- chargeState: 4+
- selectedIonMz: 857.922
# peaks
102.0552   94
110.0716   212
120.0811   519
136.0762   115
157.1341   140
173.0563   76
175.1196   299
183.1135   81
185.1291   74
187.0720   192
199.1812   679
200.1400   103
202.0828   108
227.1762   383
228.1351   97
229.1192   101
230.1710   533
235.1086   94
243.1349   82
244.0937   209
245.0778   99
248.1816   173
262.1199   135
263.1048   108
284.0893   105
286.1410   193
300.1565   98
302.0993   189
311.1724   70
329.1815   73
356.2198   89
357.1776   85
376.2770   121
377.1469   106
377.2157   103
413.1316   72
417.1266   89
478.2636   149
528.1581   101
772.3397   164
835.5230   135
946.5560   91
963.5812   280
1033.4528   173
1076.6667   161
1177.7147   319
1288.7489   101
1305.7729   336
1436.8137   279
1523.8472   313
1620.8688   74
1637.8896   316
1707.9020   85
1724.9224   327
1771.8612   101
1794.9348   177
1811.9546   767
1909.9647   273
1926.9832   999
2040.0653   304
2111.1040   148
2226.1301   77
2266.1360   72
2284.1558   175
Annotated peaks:
y1 +R 175.1196
y3 +TT 377.2157
y4 +T 478.2636
y5 +K[+229.1629] 835.5230
y6 +Q 963.5812
y7 +I 1076.6667
y8 +T 1177.7147
y9 +Q 1305.7729
y10 +M 1436.8137
y11 +S 1523.8472
y12 +N 1637.8896
y13 +S 1724.9224
y14 +S 1811.9546
y15 +D 1926.9832
y16 +L 2040.0653
y17 +A 2111.1040
y18 +D 2226.1301
b2 +LL 227.1762
b3 +E 356.2198
b7 772.3397
b9 +FN 1033.4528
y6-NH3 946.5560
y9-NH3 1288.7489
y12-NH3 1620.8688
y13-NH3 1707.9020
y14-NH3 1794.9348
y15-NH3 1909.9647
y19-NH3 2266.1360
a2 199.1812
internal AL-CO 157.1341
internal DG 173.0563
internal AL 185.1291
internal GE 187.0720
internal NL-CO 200.1400
internal SN 202.0828
internal NL 228.1351
internal LD 229.1192
internal DF-CO 235.1086
internal LE 243.1349
internal GDA 244.0937
internal ED 245.0778
internal FN 262.1199
internal DF 263.1048
internal EDG-H2O 284.0893
internal LGD 286.1410
internal DAL 300.1565
internal EDG 302.0993
internal LGDA 357.1776
internal DFN 377.1469
internal DGED 417.1266
immonium E 102.0552
immonium F 120.0811
whole tag 230.1710
Likeliest peptide: LLEDGEDFNLGDALDSSNSMQTIQK[+229.1629]TTTR
Certainty: 0.99
Close rivals: -
Molecular formula: C140[13C]4H235N38[15N]O55S
Calculated monoisotopic mass: 3427.6616 Da
Cleavages seen: 21 of 28
From protein: Keratin, type I cytoskeletal 18 (KRT18, P05783)
Organism: Homo sapiens
Neutral mass: 3427.659 Da
Residues whose order the peaks leave open: D4-D7, F8-N9, L10-G11

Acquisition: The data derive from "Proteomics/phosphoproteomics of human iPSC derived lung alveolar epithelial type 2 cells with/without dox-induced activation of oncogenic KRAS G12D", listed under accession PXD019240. The sample was obtained from Homo sapiens. Recorded for this sample: strain: iPSC line with NKX2-1 GFP and SFTPC tdTomato reporters; material: iPSC-derived alveolar epithelial type 2 cells; genotype: doxycycline-inducible KRAS G12D in AAVS1; extract: whole proteome; tmt mix: doxycycline vs vehicle. Protease used: trypsin. Mass spectrometer: Q Exactive HF-X. These are deconvoluted peaks, so an ion of higher charge, the precursor included, can appear at its 1+ m/z.